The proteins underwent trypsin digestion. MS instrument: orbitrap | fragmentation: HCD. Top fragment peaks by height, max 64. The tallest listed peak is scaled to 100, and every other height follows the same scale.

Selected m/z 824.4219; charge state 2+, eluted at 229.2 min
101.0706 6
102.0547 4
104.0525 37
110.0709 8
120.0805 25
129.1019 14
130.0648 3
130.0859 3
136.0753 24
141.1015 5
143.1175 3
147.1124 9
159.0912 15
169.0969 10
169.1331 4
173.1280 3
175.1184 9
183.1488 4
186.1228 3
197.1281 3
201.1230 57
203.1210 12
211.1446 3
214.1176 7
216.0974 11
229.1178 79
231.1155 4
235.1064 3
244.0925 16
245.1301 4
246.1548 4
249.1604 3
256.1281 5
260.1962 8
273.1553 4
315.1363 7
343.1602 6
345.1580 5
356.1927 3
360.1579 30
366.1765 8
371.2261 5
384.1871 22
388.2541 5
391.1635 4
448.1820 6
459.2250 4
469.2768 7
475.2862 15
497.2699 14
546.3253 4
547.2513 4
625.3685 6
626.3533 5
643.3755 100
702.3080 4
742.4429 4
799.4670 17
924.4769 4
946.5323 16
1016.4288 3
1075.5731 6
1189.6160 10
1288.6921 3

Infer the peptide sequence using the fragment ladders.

Neutral precursor mass: 1646.829 Da, from m/z 824.4219 at charge 2+.

We read the y series from the C-terminus, starting from water plus a proton (19.018):
y1 147.1124: +128.0946 = K
y2 260.1962: +113.0838 = L/I
y3 388.2541: +128.0579 = Q
y4 475.2862: +87.0321 = S
y5 546.3253: +71.0391 = A
y6 643.3755: +97.0502 = P
y7 742.4429: +99.0674 = V
y8 799.4670: +57.0241 = G
y9 946.5323: +147.0653 = F
y10 1075.5731: +129.0408 = E
y11 1189.6160: +114.0429 = N
y12 1288.6921: +99.0761 = V
Intact peptide (MH+) less the final y ion: 359.14 = an unread stretch

Beginning at a proton (1.007), read the b ions from the N-terminus:
b2 229.1178: +228.1105 = a gap (could be D + L/I, or E + V, or M + P, in either order)
b3 360.1579: +131.0401 = M
b4 459.2250: +99.0671 = V
b6 702.3080: +243.0830 = a gap (could be D + Q, or E + N, or G + W, in either order)

Together the steps give (228.1105 Da)MVNEFGVPASQLK, with each open stretch written as its mass. Each L may be isoleucine.

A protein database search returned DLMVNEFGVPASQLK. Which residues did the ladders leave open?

The gap of 228.1105 is DL, calculated 228.111.
Whole peptide: calculated 1646.834 Da, measured 1646.829.

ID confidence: 0.99
Annotation: 147.1124 [y1 +K], 260.1962 [y2 +L], 388.2541 [y3 +Q], 475.2862 [y4 +S], 546.3253 [y5 +A], 643.3755 [y6 +P], 742.4429 [y7 +V], 799.4670 [y8 +G], 946.5323 [y9 +F], 1075.5731 [y10 +E], 1189.6160 [y11 +N], 1288.6921 [y12 +V], 229.1178 [b2 +DL], 360.1579 [b3 +M], 459.2250 [b4 +V], 702.3080 [b6 +NE], 129.1019 [y1-H2O], 130.0859 [y1-NH3], 371.2261 [y3-NH3], 625.3685 [y6-H2O], 626.3533 [y6-NH3], 201.1230 [a2], 141.1015 [int(PA-CO)], 169.0969 [int(PA)], 169.1331 [int(VP-CO)], 186.1228 [int(VN-CO)], 197.1281 [int(VP)], 203.1210 [int(MV-CO)], 214.1176 [int(VN)], 216.0974 [int(SQ)], 231.1155 [int(MV)], 244.0925 [int(NE)], 245.1301 [int(LM)], 256.1281 [int(PAS)], 343.1602 [int(VNE)], 345.1580 [int(MVN)], 384.1871 [int(PASQ)], 448.1820 [int(NEFG)], 497.2699 [int(PASQL)], 101.0706 [Q immonium], 102.0547 [E immonium], 104.0525 [M immonium], 120.0805 [F immonium]